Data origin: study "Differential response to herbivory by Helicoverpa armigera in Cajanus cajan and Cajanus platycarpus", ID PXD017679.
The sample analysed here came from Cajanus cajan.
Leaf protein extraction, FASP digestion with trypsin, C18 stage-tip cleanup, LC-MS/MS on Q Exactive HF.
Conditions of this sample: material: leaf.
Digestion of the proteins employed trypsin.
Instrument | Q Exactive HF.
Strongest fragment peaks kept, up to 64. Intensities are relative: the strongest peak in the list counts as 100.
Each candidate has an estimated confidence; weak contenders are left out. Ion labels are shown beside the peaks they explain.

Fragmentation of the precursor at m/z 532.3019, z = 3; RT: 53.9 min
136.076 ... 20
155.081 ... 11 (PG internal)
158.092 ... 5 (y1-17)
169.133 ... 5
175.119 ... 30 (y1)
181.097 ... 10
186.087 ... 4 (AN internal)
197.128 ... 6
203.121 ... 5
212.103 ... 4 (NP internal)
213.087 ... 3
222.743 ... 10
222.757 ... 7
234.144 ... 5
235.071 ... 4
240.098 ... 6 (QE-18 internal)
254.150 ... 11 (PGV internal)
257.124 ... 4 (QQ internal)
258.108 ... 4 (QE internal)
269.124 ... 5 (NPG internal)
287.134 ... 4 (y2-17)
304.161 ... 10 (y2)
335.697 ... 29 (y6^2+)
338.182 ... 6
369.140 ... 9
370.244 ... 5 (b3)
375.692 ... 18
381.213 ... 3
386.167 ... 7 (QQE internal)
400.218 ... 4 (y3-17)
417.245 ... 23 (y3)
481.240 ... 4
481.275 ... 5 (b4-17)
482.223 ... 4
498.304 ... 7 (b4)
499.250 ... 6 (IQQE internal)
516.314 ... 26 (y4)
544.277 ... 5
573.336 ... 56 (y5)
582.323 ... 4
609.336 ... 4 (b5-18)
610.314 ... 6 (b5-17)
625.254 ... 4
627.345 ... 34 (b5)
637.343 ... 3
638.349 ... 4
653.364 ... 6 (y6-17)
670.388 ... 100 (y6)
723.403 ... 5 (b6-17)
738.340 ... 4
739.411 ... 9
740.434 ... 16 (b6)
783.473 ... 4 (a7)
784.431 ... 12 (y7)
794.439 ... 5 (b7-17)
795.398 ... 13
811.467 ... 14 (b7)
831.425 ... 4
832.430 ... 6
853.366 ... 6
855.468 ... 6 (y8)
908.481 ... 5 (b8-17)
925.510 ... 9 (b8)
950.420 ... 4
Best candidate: KIQQELANPGVLER
Chance of being right: 0.99
PTMs: none
Chemical formula: C69H119N21O22
Calculated monoisotopic mass: 1593.8839 Da
Error: +0.0 ppm
Bonds covered: 11 of 13
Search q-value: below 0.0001
Protein: Glutathione synthetase (KK1_010506, A0A151TW22)
Organism: Cajanus cajan
Residues the ladder does not order: K1-Q3